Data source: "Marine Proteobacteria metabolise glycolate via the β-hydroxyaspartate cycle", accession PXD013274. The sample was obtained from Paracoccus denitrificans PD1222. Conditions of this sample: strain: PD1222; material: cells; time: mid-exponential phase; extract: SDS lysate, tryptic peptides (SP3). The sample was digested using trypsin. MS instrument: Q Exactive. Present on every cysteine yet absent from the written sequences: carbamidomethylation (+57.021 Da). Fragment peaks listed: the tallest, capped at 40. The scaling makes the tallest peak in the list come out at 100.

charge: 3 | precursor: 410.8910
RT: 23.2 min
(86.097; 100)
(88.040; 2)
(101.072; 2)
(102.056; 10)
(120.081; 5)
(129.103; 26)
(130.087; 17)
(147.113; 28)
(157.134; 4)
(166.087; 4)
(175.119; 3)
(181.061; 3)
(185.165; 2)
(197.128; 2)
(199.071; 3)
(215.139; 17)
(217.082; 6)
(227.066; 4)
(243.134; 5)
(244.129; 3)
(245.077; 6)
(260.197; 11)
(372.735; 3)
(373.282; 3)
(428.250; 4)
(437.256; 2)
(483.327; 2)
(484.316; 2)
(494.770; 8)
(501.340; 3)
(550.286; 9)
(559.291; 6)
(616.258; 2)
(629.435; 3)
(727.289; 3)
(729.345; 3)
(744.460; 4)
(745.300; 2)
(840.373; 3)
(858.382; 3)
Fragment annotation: 147.113 y1, 260.197 y2, 373.282 y3, 501.340 y4, 629.435 y5, 744.460 y6, 372.735 y6^2, 437.256 y7^2, 494.770 y8^2, 559.291 y9^2, 243.134 b2, 858.382 b7, 129.103 y1-H2O, 130.087 y1-NH3, 483.327 y4-H2O, 484.316 y4-NH3, 428.250 y7-H2O^2, 550.286 y9-H2O^2, 840.373 b7-H2O, 215.139 a2, 217.082 internal-ED-CO, 227.066 internal-ED-H2O, 244.129 internal-DK, 245.077 internal-ED, 86.097 imm(L/I), 88.040 imm(D), 101.072 imm(Q), 102.056 imm(E)
Top hit: LEDEDKQILK - 0.99
Molecular formula: C53H91N13O20
Explained intensity: 89%
Bonds covered: 9 of 9
Source protein: FeS assembly ATPase SufC (Pden_3966, A1B938)
Residues: 11-20
Organism: Paracoccus denitrificans